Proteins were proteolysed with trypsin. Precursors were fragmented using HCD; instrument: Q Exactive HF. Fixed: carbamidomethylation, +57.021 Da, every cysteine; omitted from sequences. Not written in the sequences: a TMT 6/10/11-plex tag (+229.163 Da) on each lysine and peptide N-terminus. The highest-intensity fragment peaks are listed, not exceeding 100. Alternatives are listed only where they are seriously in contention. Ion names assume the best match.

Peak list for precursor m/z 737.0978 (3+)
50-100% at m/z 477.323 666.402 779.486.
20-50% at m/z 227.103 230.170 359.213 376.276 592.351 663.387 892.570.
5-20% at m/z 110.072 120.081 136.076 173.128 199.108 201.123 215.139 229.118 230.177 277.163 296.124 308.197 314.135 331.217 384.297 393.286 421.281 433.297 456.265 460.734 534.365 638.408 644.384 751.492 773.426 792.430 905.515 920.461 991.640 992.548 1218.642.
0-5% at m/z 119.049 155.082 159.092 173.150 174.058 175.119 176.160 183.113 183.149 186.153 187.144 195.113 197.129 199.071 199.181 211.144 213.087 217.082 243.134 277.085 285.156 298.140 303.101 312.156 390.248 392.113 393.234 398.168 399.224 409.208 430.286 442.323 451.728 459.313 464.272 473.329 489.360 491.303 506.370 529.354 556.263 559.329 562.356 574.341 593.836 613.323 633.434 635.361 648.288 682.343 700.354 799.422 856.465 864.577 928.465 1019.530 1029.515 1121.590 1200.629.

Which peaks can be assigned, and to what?
779.486 (b5+), 666.402 (b4+), 477.323 (y2+), 230.170 (intact tag), 376.276 (y1+), 892.570 (b6+), 359.213 (b1+), 663.387 (y4+), 227.103 (int(PE)), 592.351 (y3+), 421.281 (int(PPII)), 314.135 (int(PES)), 792.430 (y5+), 638.408 (a4+), 296.124 (int(PES-H2O)), 199.108 (int(PE-CO)), 1218.642 (y9+), 534.365 (int(PPIII)), 991.640 (b7+), 751.492 (a5+), 456.265 (b2+), 308.197 (int(PPI)), 992.548 (y7+), 201.123 (int(SL)), 173.128 (int(SL-CO)), 331.217 (a1+), 905.515 (y6+), 215.139 (int(LE-CO)), 183.149 (int(PI-CO)), 633.434 (int(PPIIIV)), 864.577 (a6+), 211.144 (int(PI)), 199.071 (int(ES-H2O)), 243.134 (int(LE)), 197.129 (int(VP)), 217.082 (int(ES)), 556.263 (int(PESLE)), 574.341 (y3-H2O+), 459.313 (y2-H2O+), 183.113 (int(SL-H2O)), 1121.590 (y8+), 1200.629 (y9-H2O+), 195.113 (int(PP))

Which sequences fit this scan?
EPPIIIVPESLEADTK
ID confidence: near certain
Runners-up: none

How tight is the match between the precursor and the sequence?
The calculated m/z is 737.0959, so the error is +2.6 ppm.

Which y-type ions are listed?
y1, y2, y3, y4, y5, y6, y7, y8 and y9.

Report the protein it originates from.
Histone-lysine N-methyltransferase SETD2 (SETD2, Q9BYW2), residues 240 to 255.

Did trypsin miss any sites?
None.